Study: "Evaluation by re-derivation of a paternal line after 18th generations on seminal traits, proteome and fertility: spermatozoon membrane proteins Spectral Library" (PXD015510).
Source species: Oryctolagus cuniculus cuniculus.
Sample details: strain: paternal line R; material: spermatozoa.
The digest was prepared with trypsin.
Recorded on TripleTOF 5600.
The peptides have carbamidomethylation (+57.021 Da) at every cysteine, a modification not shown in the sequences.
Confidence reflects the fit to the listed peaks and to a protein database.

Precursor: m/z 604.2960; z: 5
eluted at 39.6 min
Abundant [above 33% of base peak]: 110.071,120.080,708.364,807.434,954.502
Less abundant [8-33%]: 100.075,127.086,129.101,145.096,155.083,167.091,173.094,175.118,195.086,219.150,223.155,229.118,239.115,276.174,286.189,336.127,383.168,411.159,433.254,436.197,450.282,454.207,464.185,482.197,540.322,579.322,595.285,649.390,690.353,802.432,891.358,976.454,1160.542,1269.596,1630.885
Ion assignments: [(175.118, "y1"), (450.282, "y3"), (579.322, "y4"), (708.364, "y5"), (807.434, "y6"), (954.502, "y7"), (1630.885, "y13"), (173.094, "b2"), (286.189, "y2-NH3"), (433.254, "y3-NH3"), (690.353, "y5-H2O"), (155.083, "b2-H2O"), (145.096, "a2"), (167.091, "int. GH-CO"), (195.086, "int. GH"), (229.118, "int. VE"), (239.115, "int. TH"), (411.159, "int. GDTH"), (110.071, "imm(H)"), (120.080, "imm(F)")]
Leading candidate: ATAGDTHLGGEDFDNRLVGHFVEEFKR
Confidence: 90%
Calculated mass: 3016.4427 Da | Share of listed intensity explained: 66% | Backbone bonds with an ion: 8 of 26 | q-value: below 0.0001 | Measured neutral mass: 3016.444 Da